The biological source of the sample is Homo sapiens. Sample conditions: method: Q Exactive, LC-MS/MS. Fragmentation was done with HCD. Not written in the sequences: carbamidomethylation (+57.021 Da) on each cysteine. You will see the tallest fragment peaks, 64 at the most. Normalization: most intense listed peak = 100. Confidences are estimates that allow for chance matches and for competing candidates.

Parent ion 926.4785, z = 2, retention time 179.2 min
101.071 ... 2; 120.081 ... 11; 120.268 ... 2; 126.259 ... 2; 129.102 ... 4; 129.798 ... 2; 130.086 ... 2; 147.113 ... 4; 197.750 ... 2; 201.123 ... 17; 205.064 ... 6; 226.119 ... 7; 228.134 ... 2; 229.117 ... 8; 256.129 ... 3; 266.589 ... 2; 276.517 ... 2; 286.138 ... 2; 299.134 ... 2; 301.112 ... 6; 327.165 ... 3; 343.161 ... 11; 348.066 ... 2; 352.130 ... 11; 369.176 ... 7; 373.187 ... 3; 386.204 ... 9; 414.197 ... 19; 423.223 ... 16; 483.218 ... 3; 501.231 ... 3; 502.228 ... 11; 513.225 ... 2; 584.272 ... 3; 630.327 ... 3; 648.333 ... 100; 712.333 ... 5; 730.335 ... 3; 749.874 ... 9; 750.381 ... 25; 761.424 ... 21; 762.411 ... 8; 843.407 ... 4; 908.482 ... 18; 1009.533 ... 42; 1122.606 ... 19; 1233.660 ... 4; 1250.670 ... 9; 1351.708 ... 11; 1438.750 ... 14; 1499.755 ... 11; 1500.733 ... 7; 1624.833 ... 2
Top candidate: DLGGASTQITFLPQFEK - very strong
Mods: none | Elemental formula: C84H130N20O27 | Error: +0.5 ppm | Explained intensity: 77% | Protein's organism: Homo sapiens | Neutral mass: 1850.942 Da | Order not shown by the fragments: D1-L2, P13-Q14, F15-E16
Fragment assignments:
m/z 648.333: y5
m/z 1009.533: y8
m/z 761.424: y6
m/z 1122.606: y9
m/z 414.197: b5
m/z 908.482: y7
m/z 201.123: a2
m/z 423.223: y3
m/z 1438.750: y12
m/z 343.161: b4
m/z 120.081: imm(F)
m/z 1351.708: y11
m/z 502.228: int. PQFE
m/z 386.204: a5
m/z 1250.670: y10
m/z 229.117: b2
m/z 226.119: int. PQ
m/z 712.333: b8-H2O
m/z 843.407: b9
m/z 147.113: y1
m/z 1233.660: y10-NH3
m/z 129.102: y1-H2O
m/z 630.327: y5-H2O
m/z 373.187: int. PQF
m/z 584.272: b7-H2O
m/z 730.335: b8
m/z 483.218: b6-H2O
m/z 501.231: b6
m/z 286.138: b3
m/z 101.071: imm(Q)
m/z 228.134: int. LGG
m/z 130.086: y1-NH3